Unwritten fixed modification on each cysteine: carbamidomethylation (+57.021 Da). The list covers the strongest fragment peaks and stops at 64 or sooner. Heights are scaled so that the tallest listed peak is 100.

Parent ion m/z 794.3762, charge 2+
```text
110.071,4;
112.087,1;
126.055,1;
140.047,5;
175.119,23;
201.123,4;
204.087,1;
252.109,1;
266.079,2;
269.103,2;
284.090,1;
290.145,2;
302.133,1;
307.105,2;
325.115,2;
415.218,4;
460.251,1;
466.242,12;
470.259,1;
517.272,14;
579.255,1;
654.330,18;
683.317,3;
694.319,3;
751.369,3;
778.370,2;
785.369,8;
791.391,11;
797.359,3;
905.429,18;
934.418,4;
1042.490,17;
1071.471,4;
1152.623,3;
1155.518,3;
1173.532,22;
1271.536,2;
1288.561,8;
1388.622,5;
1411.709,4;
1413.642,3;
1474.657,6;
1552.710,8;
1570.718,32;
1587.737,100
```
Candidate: LSVDMHNHHGAVDR
Chance of being right: 0.99
Alternative assignments: none
Source protein: Uncharacterized protein (NEMVEDRAFT_v1g242245, A7S1R9)
Organism: Nematostella vectensis
Residues the ladder does not order: A11-V12
Ion assignments:
175.119  y1
290.145  y2
460.251  y4
517.272  y5
654.330  y6
791.391  y7
905.429  y8
1042.490  y9
1173.532  y10
1288.561  y11
694.319  y12 2+
1474.657  y13
201.123  b2
415.218  b4
683.317  b6
797.359  b7
934.418  b8
1071.471  b9
1413.642  b13
1155.518  y10-H2O
1271.536  y11-NH3
785.369  precursor-H2O 2+
1587.737  precursor
252.109  internal-HN
302.133  internal-SVD
110.071  Imm-H
112.087  Imm-R-NH3

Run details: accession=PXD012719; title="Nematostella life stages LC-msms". Material from Nematostella vectensis was analysed. Protease: trypsin. Analysis was carried out on Q Exactive. The peak lists were processed by MaxQuant, which moves fragments of known charge to their 1+ m/z.